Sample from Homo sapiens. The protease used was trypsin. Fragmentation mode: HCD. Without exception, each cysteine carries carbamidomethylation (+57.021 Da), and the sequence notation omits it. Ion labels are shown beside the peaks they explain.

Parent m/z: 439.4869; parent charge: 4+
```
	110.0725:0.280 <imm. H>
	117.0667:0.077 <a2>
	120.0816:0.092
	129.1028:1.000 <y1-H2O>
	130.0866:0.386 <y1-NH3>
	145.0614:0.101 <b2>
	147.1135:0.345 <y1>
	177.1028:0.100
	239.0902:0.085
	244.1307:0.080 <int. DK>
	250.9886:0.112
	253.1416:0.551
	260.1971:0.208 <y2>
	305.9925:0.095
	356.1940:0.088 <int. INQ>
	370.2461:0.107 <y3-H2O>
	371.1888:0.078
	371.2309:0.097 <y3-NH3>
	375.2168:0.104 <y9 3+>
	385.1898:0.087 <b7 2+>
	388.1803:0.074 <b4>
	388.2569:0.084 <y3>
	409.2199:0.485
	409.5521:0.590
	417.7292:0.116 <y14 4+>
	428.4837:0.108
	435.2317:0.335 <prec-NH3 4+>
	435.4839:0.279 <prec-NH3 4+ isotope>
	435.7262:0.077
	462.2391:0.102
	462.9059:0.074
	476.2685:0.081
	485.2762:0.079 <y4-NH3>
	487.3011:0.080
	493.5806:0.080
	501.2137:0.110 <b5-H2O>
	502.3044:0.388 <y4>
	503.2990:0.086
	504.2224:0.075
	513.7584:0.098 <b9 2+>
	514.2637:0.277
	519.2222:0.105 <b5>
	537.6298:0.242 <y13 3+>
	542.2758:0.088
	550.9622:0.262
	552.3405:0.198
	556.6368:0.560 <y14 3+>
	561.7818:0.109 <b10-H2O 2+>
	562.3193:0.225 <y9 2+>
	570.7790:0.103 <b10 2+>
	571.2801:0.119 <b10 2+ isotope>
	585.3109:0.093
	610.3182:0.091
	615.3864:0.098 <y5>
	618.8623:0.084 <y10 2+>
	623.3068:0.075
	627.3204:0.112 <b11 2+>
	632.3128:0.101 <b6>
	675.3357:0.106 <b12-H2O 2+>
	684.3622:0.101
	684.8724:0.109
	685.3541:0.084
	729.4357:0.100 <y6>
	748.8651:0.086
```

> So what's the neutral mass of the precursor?
In daltons, 1753.918, from (m/z − 1.00728) × 4.

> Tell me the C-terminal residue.
Residue: lysine (K).

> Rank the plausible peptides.
SGDKMIHEKNINQLK
Probability correct: 0.99